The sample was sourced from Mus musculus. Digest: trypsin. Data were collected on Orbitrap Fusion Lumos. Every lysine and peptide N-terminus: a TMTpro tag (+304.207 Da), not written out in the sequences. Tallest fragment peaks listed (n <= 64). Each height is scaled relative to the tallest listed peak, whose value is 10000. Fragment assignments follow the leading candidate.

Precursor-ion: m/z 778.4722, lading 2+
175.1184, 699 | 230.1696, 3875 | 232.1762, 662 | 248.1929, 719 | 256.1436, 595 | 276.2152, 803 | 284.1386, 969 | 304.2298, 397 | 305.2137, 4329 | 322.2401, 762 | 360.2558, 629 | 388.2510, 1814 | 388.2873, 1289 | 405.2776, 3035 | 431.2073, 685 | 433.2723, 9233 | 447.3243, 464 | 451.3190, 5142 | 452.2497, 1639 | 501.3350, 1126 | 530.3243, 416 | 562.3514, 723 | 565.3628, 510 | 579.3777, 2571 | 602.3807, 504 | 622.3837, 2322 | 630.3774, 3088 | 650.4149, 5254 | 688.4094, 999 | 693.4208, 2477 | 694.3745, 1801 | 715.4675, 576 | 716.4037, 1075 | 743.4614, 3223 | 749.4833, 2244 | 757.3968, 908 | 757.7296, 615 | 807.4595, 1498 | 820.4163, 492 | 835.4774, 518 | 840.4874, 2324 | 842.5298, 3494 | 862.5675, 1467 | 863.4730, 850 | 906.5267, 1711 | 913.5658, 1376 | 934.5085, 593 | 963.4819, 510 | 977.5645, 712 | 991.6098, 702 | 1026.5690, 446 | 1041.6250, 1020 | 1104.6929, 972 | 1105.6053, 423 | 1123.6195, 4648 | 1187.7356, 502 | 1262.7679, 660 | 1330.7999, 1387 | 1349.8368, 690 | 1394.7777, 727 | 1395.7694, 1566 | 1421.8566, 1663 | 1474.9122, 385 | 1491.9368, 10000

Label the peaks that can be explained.
305.2137 is intact tag, 451.3190 is y1, 452.2497 is b1, 501.3350 is b2-CH4SO, 562.3514 is y2-NH3, 579.3777 is y2, 630.3774 is b3-CH4SO, 650.4149 is y3, 694.3745 is b3, 743.4614 is b4-CH4SO, 749.4833 is y4, 807.4595 is b4, 842.5298 is b5-CH4SO, 862.5675 is y5, 906.5267 is b5, 913.5658 is b6-CH4SO, 977.5645 is b6, 991.6098 is y6, 1041.6250 is b7-CH4SO, 1104.6929 is y7

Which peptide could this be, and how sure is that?
1. M[+15.9949]LELVAQK	confident

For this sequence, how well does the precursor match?
The calculated m/z comes out at 778.4723, for an error of -0.1 ppm.

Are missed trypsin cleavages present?
No, none.